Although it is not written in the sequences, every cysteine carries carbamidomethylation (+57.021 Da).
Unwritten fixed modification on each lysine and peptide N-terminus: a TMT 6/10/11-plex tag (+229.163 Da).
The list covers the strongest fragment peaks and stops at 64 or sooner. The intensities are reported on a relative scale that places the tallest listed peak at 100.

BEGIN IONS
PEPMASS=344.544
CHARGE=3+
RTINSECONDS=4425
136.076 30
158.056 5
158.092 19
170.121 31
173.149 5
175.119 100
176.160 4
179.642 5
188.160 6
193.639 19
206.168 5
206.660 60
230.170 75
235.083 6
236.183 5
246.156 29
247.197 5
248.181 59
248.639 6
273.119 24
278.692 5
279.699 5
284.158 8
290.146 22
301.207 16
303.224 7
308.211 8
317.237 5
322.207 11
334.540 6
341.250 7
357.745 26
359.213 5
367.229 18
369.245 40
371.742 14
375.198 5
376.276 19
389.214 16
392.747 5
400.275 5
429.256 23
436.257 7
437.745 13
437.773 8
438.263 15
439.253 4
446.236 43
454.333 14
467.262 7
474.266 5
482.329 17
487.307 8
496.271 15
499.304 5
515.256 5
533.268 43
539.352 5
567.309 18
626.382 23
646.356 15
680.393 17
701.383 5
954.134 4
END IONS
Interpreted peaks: 175.119: y1+ +R, 290.146: y2+ +D, 389.214: y3+ +V, 446.236: y4+ +G, 533.268: y5+ +S, 646.356: y6+ +I, 193.639: b1++ +R, 322.207: b4++ +ISG, 371.742: b5++ +V, 429.256: b6++ +D, 158.092: y1-NH3+, 273.119: y2-NH3+, 515.256: y5-H2O+, 482.329: b2-NH3+, 626.382: b4-NH3+, 230.170: tag ion
Interpretation: RISGVDR, probability 99%
Modified residues: only the fixed ones
Formula: C40[13C]4H79N14[15N]O13
Intensity explained: 44%
Backbone bonds with an ion: 6 of 6
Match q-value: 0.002
Organism: Homo sapiens
Precursor neutral mass: 1030.610 Da

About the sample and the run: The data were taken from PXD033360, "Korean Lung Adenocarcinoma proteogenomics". This sample is of Homo sapiens origin. Experimental condition: material: lung tissue; clinical group: never-smoker lung adenocarcinoma without EGFR or ALK alteration; extract: tryptic peptides, high-pH reversed-phase fraction, global proteome; fraction: 12. The peptides result from digestion with trypsin. Instrument: Q Exactive; fragmentation: HCD.